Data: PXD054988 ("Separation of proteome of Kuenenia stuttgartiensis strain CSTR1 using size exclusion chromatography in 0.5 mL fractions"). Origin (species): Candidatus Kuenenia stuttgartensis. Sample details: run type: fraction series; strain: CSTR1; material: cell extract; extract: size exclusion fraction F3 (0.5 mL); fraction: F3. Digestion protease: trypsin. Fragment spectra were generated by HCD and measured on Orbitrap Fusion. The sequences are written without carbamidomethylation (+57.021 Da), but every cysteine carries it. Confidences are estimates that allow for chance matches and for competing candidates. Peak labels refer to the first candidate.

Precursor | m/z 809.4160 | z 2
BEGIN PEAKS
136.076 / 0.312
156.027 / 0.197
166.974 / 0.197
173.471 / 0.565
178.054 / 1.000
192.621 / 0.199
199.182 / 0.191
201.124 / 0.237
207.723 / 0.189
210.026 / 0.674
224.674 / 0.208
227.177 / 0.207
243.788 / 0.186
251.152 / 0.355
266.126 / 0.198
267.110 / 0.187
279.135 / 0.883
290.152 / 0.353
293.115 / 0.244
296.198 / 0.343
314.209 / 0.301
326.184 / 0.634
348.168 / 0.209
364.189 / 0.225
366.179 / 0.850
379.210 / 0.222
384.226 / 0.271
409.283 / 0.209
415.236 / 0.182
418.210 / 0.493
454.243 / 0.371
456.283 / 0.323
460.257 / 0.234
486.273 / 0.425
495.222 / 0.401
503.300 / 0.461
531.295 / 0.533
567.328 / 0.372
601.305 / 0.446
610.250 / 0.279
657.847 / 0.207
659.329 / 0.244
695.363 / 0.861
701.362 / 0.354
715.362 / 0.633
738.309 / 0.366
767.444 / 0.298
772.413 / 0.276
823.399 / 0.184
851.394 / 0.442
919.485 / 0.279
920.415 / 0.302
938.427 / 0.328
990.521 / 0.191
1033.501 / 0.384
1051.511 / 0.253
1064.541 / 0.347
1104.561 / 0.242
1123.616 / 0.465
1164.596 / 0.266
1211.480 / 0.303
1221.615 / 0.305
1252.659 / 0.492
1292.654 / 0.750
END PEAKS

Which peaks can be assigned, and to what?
{"199.18": "int(IL-CO)", "201.12": "a(2)", "227.18": "int(IL)", "251.15": "int(LH)", "266.13": "int(GAH)", "267.11": "int(HE)", "296.20": "int(LSI-H2O)", "314.21": "int(LSI)", "326.18": "y(3)", "348.17": "b(3)-H2O", "366.18": "b(3)", "379.21": "y(4)-H2O", "384.23": "y(8)^2", "454.24": "y(5)", "495.22": "b(4)", "567.33": "y(6)", "610.25": "b(5)", "695.36": "y(13)^2", "715.36": "b(13)^2", "738.31": "b(6)", "767.44": "y(8)", "823.40": "a(7)", "851.39": "b(7)", "920.42": "b(8)-H2O", "938.43": "b(8)", "1033.50": "b(9)-H2O", "1051.51": "b(9)", "1123.62": "y(11)", "1164.60": "b(10)", "1221.62": "b(11)", "1252.66": "y(12)", "1292.65": "b(12)"}

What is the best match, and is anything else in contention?
DLHEDQLSILGAHIG 99%

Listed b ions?
b3, b4, b5, b6, b7, b8, b9, b10, b11, b12 and b13.

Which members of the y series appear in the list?
y3, y5, y6, y8, y11, y12 and y13.